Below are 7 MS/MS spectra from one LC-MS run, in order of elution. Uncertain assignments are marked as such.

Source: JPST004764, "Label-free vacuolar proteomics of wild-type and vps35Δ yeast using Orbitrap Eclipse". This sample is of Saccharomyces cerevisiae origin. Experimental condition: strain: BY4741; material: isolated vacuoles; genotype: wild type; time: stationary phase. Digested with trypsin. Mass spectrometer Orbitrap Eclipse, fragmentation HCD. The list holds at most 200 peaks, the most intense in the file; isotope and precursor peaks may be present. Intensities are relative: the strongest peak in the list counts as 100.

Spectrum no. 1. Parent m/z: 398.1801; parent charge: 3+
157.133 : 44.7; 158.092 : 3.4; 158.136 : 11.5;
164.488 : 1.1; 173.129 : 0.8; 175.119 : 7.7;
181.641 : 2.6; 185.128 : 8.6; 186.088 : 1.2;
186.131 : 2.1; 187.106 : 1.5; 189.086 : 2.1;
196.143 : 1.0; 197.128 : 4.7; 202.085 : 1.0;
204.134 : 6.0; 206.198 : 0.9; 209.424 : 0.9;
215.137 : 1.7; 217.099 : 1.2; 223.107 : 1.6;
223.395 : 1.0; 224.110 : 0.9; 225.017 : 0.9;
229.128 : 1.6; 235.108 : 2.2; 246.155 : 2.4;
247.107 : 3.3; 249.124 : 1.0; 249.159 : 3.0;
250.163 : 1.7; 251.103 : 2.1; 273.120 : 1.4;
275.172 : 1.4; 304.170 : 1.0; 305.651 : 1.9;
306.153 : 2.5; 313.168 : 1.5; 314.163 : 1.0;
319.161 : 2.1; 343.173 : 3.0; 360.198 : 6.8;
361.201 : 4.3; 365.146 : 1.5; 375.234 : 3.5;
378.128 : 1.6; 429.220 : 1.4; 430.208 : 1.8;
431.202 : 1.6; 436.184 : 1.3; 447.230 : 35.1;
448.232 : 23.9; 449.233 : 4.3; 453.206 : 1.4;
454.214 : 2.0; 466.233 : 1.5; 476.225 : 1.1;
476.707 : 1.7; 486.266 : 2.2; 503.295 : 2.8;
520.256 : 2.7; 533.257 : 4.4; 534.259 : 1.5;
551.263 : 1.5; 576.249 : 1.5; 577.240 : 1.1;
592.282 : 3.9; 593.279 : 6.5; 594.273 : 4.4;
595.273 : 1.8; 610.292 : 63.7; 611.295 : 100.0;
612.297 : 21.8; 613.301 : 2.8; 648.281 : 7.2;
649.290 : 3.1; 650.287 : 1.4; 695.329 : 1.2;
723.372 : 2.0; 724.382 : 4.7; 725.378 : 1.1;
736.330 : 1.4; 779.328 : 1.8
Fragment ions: none
Proposed peptide: unknown

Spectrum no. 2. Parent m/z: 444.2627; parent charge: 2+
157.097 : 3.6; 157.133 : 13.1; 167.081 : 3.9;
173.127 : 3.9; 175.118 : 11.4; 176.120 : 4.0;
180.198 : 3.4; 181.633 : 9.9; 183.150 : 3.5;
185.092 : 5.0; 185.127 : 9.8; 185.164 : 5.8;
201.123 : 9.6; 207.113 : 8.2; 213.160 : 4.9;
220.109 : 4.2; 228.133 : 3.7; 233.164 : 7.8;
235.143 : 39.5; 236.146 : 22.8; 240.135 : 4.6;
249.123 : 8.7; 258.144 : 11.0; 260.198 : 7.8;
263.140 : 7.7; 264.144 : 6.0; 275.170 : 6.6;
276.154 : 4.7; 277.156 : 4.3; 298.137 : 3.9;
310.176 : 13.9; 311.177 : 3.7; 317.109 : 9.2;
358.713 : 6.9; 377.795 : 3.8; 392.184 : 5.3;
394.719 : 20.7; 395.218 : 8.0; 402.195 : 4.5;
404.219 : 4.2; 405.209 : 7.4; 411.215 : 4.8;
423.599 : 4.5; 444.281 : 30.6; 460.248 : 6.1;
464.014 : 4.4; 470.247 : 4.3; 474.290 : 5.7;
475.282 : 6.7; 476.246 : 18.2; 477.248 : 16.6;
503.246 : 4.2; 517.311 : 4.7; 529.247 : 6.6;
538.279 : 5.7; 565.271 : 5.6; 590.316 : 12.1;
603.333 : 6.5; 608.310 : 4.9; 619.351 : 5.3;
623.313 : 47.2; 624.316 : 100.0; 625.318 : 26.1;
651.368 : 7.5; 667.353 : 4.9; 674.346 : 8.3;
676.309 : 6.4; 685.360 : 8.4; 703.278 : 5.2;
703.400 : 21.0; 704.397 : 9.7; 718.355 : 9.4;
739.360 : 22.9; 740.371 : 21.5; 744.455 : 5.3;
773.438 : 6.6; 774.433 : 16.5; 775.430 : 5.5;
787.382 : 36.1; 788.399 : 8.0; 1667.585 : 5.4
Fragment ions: 275.17 = y2 +QK, 475.28 = y4 +TV, 590.32 = y5 +D, 703.40 = y6 +I, 774.43 = y7 +A, 185.13 = b2 +LA, 258.14 = y2-NH3, 157.13 = a2, 704.40 = y6 M+1, 775.43 = y7 M+1
Proposed peptide: LAIDTVQK (0.85); alternatively other (0.15)
Precursor error: -1.7 ppm; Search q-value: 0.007; Taxon: Saccharomyces cerevisiae

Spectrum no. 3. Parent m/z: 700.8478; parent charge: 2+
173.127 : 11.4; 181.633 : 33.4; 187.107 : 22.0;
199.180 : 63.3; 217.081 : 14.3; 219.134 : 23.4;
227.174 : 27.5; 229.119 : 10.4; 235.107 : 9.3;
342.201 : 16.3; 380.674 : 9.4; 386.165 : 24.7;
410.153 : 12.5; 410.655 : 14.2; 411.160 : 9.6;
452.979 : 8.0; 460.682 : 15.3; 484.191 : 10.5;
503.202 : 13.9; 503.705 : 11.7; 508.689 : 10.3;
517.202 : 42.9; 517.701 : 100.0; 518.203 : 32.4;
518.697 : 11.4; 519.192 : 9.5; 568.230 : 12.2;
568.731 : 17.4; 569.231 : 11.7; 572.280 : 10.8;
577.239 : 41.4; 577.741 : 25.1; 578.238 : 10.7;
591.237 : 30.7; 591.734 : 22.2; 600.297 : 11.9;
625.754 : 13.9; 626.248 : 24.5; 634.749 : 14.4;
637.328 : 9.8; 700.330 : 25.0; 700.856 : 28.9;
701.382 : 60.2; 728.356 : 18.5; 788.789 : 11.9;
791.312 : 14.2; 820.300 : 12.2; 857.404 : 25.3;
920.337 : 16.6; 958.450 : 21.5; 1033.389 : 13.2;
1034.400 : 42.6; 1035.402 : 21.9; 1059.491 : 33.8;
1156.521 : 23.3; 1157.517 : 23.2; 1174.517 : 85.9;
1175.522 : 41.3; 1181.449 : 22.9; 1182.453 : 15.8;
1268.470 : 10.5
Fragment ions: none
Proposed peptide: none found

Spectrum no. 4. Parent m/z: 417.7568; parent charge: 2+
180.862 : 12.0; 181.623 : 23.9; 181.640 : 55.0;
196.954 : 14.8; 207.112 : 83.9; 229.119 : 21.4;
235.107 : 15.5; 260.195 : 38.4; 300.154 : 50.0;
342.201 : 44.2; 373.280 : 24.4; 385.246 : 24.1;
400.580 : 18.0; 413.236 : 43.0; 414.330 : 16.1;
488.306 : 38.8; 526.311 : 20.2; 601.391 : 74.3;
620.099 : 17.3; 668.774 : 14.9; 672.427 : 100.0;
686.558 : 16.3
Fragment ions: none
Proposed peptide: unknown

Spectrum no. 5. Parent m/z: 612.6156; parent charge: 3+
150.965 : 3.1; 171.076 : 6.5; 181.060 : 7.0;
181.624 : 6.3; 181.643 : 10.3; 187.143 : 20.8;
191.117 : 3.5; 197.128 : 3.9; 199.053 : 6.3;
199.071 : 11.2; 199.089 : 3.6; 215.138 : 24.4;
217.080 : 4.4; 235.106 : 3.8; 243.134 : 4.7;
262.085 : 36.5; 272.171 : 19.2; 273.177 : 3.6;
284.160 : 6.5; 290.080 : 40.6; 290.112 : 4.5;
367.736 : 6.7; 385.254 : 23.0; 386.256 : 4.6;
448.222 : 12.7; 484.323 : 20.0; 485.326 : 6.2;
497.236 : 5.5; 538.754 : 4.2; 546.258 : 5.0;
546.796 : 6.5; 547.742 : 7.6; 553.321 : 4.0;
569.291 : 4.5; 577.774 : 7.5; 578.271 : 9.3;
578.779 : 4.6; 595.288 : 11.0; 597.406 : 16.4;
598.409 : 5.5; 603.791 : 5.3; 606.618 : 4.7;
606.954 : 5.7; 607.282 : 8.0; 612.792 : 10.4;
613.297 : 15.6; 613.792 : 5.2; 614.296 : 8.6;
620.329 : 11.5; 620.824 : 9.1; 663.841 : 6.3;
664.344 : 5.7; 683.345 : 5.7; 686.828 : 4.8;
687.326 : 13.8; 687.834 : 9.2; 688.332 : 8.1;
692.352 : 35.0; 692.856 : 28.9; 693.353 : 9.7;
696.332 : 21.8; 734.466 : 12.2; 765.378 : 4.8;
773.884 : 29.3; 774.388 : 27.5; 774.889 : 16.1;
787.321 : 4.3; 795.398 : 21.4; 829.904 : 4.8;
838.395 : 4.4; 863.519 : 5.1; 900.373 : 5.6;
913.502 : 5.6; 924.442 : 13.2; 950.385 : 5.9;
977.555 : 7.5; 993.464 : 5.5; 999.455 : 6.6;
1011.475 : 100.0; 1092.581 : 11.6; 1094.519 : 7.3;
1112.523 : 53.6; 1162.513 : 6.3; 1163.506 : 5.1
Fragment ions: none
Proposed peptide: not identified
Part of the spectrum fits: ITSEVTFWDK/2 at m/z 613.31, with 215.14 = b2, 448.22 = y3, 595.29 = y4, 696.33 = y5, 795.40 = y6, 924.44 = y7, 1011.48 = y8, 1112.52 = y9

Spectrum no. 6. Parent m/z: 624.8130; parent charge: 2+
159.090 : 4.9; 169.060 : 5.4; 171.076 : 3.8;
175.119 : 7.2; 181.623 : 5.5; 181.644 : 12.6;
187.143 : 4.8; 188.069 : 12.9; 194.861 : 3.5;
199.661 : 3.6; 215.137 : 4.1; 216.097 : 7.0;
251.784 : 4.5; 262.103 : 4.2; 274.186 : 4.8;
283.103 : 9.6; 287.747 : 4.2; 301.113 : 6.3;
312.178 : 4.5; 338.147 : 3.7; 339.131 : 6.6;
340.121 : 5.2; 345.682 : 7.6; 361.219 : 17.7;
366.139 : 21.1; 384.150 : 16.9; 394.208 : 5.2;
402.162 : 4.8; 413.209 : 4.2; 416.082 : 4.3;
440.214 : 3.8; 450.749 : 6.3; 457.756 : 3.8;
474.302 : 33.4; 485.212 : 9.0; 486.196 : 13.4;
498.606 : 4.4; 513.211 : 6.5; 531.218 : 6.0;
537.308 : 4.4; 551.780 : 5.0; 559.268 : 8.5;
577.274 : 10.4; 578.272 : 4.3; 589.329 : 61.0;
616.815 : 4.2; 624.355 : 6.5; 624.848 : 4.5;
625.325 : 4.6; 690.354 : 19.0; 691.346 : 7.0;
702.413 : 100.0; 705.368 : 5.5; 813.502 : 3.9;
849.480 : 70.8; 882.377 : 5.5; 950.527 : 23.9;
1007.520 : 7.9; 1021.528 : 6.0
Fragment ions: none
Proposed peptide: none found

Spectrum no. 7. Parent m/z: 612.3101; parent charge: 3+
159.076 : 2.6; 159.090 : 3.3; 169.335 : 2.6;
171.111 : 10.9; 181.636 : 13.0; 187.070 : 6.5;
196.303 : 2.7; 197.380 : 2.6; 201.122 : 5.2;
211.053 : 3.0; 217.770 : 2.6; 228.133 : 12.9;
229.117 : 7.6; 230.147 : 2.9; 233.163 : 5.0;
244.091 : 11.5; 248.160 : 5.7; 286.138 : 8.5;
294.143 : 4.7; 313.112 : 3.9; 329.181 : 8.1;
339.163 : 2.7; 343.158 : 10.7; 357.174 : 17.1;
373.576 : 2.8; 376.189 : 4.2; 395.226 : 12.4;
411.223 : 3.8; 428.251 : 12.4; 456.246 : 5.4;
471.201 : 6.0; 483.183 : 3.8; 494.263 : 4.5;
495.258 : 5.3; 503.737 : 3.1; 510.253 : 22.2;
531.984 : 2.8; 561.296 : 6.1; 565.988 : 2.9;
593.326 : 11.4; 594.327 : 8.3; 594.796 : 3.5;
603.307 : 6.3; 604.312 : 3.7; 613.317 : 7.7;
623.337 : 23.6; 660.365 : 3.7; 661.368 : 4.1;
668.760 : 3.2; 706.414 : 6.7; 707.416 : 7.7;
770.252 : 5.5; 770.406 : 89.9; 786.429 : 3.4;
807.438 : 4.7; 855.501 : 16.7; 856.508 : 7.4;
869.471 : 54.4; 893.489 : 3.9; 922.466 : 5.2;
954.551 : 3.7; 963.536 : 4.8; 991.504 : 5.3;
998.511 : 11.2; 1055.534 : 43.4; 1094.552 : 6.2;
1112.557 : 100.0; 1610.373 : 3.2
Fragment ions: none
Proposed peptide: no confident match